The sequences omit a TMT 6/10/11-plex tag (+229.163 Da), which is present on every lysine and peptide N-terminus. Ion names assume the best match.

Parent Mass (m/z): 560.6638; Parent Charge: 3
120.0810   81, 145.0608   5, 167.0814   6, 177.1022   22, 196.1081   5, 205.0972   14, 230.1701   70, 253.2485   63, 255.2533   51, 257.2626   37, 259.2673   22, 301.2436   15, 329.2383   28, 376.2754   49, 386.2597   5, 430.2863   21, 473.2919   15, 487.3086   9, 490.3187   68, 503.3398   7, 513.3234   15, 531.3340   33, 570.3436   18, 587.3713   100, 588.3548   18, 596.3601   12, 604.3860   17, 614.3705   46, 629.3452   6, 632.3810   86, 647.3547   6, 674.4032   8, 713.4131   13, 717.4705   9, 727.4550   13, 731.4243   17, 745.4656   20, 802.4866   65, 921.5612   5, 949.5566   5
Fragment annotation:
m/z 120.0810: Imm-F
m/z 145.0608: internal-GS
m/z 177.1022: internal-GF-CO
m/z 205.0972: internal-GF
m/z 230.1701: whole tag
m/z 301.2436: a1
m/z 329.2383: b1
m/z 376.2754: y1
m/z 430.2863: b2
m/z 473.2919: y2-NH3
m/z 490.3187: y2
m/z 503.3398: a3
m/z 513.3234: b3-H2O
m/z 531.3340: b3
m/z 570.3436: y3-NH3
m/z 587.3713: y3
m/z 604.3860: a4
m/z 614.3705: b4-H2O
m/z 632.3810: b4
m/z 674.4032: y4
m/z 713.4131: y5-H2O
m/z 717.4705: a5
m/z 727.4550: b5-H2O
m/z 731.4243: y5
m/z 745.4656: b5
m/z 802.4866: b6
m/z 921.5612: a7
m/z 949.5566: b7
Match: VTTTIGFGSPNK (prob. 0.99)
Chemical formula: C70[13C]8H128N16[15N]2O22; Monoisotopic mass: 1678.9660 Da; Error: +2.1 ppm; Share of listed intensity explained: 78%; Protein match: transketolase (KIW84_066448, A0A9D4WI64); Position in protein: 317-328; Precursor neutral mass: 1678.970 Da; Order not shown by the fragments: none

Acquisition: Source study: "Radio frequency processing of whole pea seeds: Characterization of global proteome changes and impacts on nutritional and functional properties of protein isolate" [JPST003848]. This sample is of Lathyrus oleraceus subsp. oleraceus origin. The sample: material: seed protein isolate. The digesting enzyme was trypsin. Acquired on Q Exactive.